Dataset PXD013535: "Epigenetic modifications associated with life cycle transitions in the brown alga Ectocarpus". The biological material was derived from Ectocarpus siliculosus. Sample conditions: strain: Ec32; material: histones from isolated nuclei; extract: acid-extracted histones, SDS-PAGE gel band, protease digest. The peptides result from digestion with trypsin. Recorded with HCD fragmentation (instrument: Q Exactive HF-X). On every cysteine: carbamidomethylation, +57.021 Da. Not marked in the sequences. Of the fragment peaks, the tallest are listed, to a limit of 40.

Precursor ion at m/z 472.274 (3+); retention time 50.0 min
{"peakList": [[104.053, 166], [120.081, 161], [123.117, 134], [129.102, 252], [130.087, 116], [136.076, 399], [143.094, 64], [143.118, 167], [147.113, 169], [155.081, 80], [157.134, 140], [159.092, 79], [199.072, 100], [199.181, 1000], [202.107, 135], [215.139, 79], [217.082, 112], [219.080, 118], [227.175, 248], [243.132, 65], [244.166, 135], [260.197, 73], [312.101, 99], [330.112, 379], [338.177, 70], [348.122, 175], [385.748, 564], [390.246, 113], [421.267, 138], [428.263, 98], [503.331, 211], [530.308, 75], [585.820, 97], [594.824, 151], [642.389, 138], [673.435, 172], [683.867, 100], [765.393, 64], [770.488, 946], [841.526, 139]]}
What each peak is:
147.113 → y(1) +K
390.246 → y(3) +SR
503.331 → y(4) +I
673.435 → y(6) +GI
770.488 → y(7) +P
385.748 → y(7) 2+
841.526 → y(8) +A
421.267 → y(8) 2+
530.308 → y(10) 2+ +SM
594.824 → y(11) 2+ +E
227.175 → b(2) +LI
129.102 → y(1)-H2O
130.087 → y(1)-NH3
585.820 → y(11)-H2O 2+
199.181 → a(2)
155.081 → internal PG
199.072 → internal ES-H2O
215.139 → internal IE-CO
217.082 → internal ES
219.080 → internal SM
243.132 → internal IE
330.112 → internal ESM-H2O
348.122 → internal ESM
104.053 → Imm-M
Putative peptide: LIESMAPGIISRK
Posterior probability: 99%
Competing matches: -
Mods: none
Chemical formula: C62H111N17O18S
Theoretical neutral mass: 1413.8014 Da
From protein: ATP synthase subunit alpha, chloroplastic (atpA, D1J797)
Protein positions: 127-139
Taxon: Ectocarpus siliculosus
Precursor neutral mass: 1413.800 Da
Order not fixed by the main ion series: S4-M5, G8-I9, S11-R12